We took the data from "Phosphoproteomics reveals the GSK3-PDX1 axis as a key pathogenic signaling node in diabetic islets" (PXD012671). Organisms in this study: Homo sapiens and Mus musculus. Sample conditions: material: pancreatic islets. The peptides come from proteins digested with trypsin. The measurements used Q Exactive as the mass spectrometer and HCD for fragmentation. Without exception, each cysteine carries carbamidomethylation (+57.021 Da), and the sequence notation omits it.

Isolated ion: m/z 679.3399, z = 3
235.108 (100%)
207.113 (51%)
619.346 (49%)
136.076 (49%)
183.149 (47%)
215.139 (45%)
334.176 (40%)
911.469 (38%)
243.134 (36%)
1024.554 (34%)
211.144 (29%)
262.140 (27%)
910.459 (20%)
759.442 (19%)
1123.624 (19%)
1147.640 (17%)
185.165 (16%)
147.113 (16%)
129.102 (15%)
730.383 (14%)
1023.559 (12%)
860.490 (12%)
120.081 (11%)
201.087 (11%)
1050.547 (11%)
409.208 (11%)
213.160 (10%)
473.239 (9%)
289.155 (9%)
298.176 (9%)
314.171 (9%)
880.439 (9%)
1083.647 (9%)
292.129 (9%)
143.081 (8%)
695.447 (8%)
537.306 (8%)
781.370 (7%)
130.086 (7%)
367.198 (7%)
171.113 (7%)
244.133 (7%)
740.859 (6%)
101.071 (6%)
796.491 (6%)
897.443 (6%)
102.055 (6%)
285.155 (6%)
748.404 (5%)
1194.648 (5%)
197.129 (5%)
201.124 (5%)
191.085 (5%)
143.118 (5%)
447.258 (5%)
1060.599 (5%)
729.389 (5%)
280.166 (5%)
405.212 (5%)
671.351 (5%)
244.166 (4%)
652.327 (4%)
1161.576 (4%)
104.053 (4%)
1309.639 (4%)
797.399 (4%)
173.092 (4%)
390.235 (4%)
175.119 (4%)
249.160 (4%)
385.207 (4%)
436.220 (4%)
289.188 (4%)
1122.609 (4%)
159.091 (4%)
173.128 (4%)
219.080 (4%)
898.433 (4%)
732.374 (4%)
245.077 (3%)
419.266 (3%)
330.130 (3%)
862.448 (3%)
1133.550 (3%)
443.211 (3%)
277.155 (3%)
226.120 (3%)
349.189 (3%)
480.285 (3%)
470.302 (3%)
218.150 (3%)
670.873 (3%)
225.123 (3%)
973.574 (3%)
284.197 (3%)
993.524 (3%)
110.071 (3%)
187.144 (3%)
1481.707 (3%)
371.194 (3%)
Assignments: 101.071 (Q immonium); 102.055 (E immonium); 104.053 (M immonium); 120.081 (F immonium); 129.102 (y1-18); 130.086 (y1-17); 147.113 (y1); 215.139 (a2); 225.123 (b2-18); 243.134 (b2); 262.140 (y2); 285.155 (int LGN); 314.171 (b3); 330.130 (int EAE); 371.194 (int AELG); 390.235 (y3); 443.211 (b4); 537.306 (y4); 652.327 (y5); 740.859 (y13^2+); 781.370 (y6); 797.399 (y14^2+); 880.439 (y7); 897.443 (y16^2+); 993.524 (y8); 1050.547 (y9); 1161.576 (y10-17); 1309.639 (y11); 1481.707 (b14-18)
Best hit: LEAELGNMQGLVEDFKN[+0.9840]K (near certain, 99%)
Precursor error: +2.3 ppm; Bond coverage: 14 of 17